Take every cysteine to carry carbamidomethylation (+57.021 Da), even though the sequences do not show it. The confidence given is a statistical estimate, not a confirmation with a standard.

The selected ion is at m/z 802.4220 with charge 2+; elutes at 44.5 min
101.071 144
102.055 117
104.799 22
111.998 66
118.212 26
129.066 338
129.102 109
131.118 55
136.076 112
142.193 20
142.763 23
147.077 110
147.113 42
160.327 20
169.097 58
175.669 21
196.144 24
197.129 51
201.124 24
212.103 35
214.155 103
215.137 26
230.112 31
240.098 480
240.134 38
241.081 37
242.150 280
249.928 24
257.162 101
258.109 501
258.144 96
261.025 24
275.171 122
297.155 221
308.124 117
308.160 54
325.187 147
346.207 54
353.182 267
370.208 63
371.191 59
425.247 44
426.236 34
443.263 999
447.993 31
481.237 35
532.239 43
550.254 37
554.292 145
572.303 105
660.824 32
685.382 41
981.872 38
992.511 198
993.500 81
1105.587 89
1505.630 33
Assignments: 147.113 = y1 +K, 275.171 = y2 +Q, 346.207 = y3 +A, 443.263 = y4 +P, 572.303 = y5 +E, 685.382 = y6 +I, 992.511 = y9 +SGY, 1105.587 = y10 +I, 258.109 = b2 +EQ, 371.191 = b3 +I, 129.102 = y1-18, 257.162 = y2-18, 258.144 = y2-17, 425.247 = y4-18, 426.236 = y4-17, 554.292 = y5-18, 240.098 = b2-18, 241.081 = b2-17, 353.182 = b3-18, 481.237 = b4-18, 102.055 = a1, 230.112 = a2, 169.097 = int. PA, 201.124 = int. IS, 214.155 = int. QI-28, 242.150 = int. QI, 297.155 = int. PAQ, 308.124 = int. SGY, 370.208 = int. QIQ, 101.071 = immonium Q, 136.076 = immonium Y
First choice: EQIQISGYIEPAQK
Reliability: confident, 99%
Runners-up: none
PTMs: none | Chemical formula: C71H114N18O24 | Calculated mass: 1602.8253 Da | Precursor mass error: +2.6 ppm | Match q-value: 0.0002

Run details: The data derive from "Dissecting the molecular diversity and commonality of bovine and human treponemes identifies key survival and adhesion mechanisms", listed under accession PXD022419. Experimental condition: organism: Treponema pedis; material: cell pellet. Peptides were produced with trypsin as the protease. Mass spectrometer used: Q Exactive.